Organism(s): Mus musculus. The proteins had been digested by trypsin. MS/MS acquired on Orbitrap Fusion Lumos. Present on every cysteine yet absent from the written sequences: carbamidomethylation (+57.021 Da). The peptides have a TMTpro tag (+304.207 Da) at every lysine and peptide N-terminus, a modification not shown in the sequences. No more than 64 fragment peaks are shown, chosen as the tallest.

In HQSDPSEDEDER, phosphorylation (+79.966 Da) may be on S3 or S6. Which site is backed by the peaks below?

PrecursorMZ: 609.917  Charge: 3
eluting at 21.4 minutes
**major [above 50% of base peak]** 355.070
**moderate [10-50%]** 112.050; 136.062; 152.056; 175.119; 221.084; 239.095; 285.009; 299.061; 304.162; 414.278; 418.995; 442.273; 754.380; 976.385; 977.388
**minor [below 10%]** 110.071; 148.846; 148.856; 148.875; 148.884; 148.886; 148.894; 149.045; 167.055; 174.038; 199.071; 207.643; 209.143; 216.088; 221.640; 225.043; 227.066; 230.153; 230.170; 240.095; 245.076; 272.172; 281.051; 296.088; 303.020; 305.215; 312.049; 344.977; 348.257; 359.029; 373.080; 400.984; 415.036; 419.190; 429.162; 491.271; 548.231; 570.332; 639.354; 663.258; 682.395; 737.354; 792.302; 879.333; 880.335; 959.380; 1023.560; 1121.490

Answer: S3 (HQS[Phospho]DPSEDEDER). The evidence from y7 at 879.333 and y8 at 976.385 fits S3 and not S6.

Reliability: 0.99
What each peak is:
mz,ion
110.071,imm H
175.119,y1
221.640,b1^2
304.162,y2
305.215,tag ion
414.278,a1
419.190,y3
429.162,internal-DPSE
442.273,b1
548.231,y4
570.332,b2
639.354,b3-H3PO4
663.258,y5
754.380,b4-H3PO4
792.302,y6
879.333,y7
976.385,y8